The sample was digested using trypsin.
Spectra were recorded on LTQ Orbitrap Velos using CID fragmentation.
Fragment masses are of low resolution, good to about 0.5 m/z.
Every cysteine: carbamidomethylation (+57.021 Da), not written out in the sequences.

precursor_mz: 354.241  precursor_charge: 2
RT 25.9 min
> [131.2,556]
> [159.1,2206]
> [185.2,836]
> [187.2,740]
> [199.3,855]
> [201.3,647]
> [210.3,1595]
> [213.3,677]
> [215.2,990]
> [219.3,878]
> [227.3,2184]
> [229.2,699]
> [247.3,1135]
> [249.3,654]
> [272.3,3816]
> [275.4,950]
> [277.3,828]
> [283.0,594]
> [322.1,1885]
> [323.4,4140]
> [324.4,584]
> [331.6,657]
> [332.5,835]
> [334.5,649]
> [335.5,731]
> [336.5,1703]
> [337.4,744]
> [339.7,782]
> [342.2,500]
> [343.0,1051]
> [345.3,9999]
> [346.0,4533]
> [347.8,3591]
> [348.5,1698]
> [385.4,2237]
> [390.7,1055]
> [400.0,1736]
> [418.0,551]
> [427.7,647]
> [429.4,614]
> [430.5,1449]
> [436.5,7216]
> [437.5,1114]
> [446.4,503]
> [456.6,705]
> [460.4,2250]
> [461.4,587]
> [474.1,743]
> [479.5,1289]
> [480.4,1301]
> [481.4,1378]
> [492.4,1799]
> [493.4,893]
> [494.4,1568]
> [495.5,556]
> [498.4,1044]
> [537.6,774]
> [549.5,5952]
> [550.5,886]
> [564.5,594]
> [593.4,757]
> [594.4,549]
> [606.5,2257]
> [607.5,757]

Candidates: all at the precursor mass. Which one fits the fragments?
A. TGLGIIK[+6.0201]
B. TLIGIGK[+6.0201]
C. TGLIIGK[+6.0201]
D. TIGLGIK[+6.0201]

Best fit: C

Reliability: confident, 98%
Annotation: a2 (131.2); b2 (159.1); y2 (210.3); b3 (272.3); y5++ (275.4); y3 (323.4); precursor-H2O++ (345.3); b4 (385.4); y4 (436.5); y4 13C (437.5); b5-H2O (480.4); b5 (498.4); b6-H2O (537.6); y5 (549.5); y5 13C (550.5); y6 (606.5); y6 13C (607.5)